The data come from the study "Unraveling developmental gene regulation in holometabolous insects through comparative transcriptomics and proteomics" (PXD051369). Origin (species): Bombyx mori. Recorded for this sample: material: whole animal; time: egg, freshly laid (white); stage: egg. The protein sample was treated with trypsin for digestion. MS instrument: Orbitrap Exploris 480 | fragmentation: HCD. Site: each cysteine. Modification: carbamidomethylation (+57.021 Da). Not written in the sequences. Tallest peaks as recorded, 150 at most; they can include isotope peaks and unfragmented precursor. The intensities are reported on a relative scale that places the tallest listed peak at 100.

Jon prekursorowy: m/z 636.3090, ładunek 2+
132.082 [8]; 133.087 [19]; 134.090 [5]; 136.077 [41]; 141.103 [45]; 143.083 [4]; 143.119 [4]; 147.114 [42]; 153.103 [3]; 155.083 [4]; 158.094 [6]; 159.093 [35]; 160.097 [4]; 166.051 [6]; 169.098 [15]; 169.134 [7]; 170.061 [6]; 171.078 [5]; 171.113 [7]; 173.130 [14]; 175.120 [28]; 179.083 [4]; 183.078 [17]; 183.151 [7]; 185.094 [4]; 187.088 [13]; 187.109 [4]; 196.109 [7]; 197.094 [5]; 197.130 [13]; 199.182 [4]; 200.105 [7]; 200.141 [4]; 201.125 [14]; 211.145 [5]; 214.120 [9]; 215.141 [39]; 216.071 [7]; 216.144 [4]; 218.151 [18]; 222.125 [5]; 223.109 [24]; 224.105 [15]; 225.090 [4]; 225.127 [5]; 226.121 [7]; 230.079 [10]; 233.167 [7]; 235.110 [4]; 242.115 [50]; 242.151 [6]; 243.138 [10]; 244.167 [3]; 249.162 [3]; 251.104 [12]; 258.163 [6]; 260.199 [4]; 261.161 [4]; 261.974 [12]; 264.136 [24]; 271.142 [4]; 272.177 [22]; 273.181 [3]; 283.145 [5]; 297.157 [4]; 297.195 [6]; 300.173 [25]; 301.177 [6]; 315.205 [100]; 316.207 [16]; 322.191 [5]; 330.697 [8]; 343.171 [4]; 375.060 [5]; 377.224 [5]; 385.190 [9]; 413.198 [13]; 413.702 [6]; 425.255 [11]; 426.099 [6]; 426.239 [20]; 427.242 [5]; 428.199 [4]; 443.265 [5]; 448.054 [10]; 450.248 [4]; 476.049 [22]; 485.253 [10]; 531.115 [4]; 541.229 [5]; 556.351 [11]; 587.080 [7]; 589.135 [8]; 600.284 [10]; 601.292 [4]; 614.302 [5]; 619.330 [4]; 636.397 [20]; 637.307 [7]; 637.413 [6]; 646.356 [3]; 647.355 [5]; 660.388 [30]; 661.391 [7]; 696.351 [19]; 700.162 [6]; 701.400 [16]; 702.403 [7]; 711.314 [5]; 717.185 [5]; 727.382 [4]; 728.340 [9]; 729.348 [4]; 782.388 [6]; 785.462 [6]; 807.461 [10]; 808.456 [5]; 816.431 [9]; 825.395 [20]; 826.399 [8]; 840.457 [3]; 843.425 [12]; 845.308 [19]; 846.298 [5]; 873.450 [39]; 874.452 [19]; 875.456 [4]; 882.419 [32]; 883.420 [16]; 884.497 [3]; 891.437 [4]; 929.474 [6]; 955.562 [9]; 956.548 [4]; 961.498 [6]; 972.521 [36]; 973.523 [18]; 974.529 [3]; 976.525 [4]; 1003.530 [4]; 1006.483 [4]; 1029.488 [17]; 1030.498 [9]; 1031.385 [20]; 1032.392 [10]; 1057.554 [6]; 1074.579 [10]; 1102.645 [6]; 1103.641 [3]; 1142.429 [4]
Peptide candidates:
* ELFGPQDFYR (0.99)
PTMs: none
Monoisotopic mass: 1270.5982 Da
Precursor mass error: +4.1 ppm
Taxon: Bombyx mori
Observed mass: 1270.603 Da
Order not fixed by the main ion series: E1-L2, F8-Y9
Fragment matches:
| m/z | ion |
|---|---|
| 136.077 | Imm-Y |
| 158.094 | y1-NH3+ |
| 175.120 | y1+ |
| 215.141 | a2+ |
| 216.144 | a2+ M+1 |
| 225.127 | b2-H2O+ |
| 243.138 | b2+ |
| 413.198 | y6++ |
| 413.702 | y6++ M+1 |
| 485.253 | y3+ |
| 600.284 | y4+ |
| 601.292 | y4+ M+1 |
| 711.314 | y5-NH3+ |
| 728.340 | y5+ |
| 729.348 | y5+ M+1 |
| 825.395 | y6+ |
| 826.399 | y6+ M+1 |
| 882.419 | y7+ |
| 883.420 | y7+ M+1 |
| 1029.488 | y8+ |
| 1030.498 | y8+ M+1 |